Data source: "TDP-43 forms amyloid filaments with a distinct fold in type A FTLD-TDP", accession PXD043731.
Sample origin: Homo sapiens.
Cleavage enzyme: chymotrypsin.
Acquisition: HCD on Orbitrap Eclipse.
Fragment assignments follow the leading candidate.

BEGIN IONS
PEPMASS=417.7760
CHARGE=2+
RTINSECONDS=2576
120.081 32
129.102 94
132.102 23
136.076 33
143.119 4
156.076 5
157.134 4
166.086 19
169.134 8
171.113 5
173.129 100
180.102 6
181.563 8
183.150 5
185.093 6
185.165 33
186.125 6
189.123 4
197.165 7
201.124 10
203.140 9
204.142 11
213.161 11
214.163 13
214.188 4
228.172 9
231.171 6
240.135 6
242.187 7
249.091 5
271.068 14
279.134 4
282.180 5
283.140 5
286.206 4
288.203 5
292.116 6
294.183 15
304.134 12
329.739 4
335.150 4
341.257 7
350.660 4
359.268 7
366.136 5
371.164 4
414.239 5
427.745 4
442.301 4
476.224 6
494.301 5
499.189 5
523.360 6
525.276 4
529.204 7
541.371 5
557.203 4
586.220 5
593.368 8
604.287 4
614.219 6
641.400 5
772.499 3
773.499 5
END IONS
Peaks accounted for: {"166.086": "y1", "294.183": "y2", "494.301": "y4", "593.368": "y5", "242.187": "b2", "341.257": "b3", "442.301": "b4", "541.371": "b5", "523.360": "b5-H2O", "214.188": "a2", "120.081": "immonium F"}
Suggested sequence: KLVTVKF (confident, 98%)
Modified residues: none; Molecular formula: C41H71N9O9; Theoretical neutral mass: 833.5375 Da; Precursor mass error: -0.0 ppm; Bonds covered: 5 of 6; Neutral mass: 833.537 Da; Order taken from the database: K1-L2